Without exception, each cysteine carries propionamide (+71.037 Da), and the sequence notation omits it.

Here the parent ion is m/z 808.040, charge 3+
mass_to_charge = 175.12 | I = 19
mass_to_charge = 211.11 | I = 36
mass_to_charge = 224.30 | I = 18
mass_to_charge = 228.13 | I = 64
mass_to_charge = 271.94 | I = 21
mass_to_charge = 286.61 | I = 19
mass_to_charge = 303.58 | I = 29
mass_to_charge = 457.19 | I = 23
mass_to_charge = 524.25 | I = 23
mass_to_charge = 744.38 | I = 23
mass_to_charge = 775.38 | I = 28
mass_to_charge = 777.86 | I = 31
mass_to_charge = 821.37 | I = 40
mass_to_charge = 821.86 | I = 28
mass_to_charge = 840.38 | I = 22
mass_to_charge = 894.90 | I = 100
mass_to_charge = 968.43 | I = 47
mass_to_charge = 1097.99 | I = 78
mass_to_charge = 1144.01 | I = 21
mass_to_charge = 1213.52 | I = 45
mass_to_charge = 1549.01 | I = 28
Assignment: VQSTAFFSGGQVSSDKDEDYVR 90%
Modifications: none | Elemental formula: C104H156N28O39 | Calculated monoisotopic mass: 2421.1084 Da | Bonds covered: 7 of 21 | Protein: Ribonuclease H2 subunit B (RNASEH2B, Q3ZBI3) | Position in protein: 189-210 | Species: Bos taurus | Observed mass: 2421.098 Da | Order not shown by the fragments: V1-Q2, S3-A5, G9-V12, S13-V21
Peak annotations: y16 2+ (894.90), y20 2+ (1097.99), b2 (228.13), y17 2+ (968.43), y10 (1213.52), y15 2+ (821.37), b2-NH3 (211.11), y14 2+ (777.86), y1 (175.12)

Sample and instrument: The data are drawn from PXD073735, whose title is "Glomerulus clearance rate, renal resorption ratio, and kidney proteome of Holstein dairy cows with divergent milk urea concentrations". The sample is from Bos taurus. Conditions of this sample: strain: German Holstein; material: kidney cortex and medulla; medium: total mixed ration, 15% crude protein. Digestion enzyme: trypsin. MS used: Q Exactive HF.